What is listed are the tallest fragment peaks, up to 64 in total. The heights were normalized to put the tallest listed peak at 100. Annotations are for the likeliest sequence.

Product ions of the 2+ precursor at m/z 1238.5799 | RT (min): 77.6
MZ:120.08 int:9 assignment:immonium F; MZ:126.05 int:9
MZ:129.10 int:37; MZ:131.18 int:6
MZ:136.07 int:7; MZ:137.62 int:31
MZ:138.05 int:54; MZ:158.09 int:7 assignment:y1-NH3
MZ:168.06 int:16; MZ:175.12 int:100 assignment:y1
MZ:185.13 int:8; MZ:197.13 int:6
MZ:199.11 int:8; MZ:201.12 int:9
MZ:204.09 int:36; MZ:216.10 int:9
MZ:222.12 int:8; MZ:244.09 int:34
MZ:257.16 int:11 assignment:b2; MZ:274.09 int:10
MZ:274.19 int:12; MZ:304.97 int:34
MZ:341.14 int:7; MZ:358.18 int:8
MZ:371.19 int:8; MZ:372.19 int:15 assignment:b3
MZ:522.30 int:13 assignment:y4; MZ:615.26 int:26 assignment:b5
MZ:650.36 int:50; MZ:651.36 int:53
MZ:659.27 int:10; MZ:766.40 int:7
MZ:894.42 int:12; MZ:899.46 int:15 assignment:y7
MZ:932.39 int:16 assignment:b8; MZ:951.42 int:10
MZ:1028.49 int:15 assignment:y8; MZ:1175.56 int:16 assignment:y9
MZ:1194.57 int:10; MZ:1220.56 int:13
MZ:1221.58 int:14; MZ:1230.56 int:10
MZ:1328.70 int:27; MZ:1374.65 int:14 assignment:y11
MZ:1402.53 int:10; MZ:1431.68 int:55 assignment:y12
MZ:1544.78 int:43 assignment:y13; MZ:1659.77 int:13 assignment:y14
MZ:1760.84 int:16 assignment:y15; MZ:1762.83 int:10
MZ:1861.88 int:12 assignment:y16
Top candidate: KQDQDTTDLGAQFEFTETVFR
Reliability: 99%
Molecular formula: C108H162N28O39; Mass error: -4.1 ppm; Bonds covered: 13 of 20; Protein match: BUD13 homolog (Bud13, Q8R149); Taxon: Mus musculus; Precursor neutral mass: 2475.145 Da; Residues whose order the peaks leave open: K1-Q2, Q4-D5, A11-Q12, F15-E17, T18-F20

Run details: Species: Mus musculus. Conditions of this sample: material: male germ cells; fraction: fraction 1. Digestion: trypsin. Fragmentation by HCD; spectra measured on Q Exactive HF.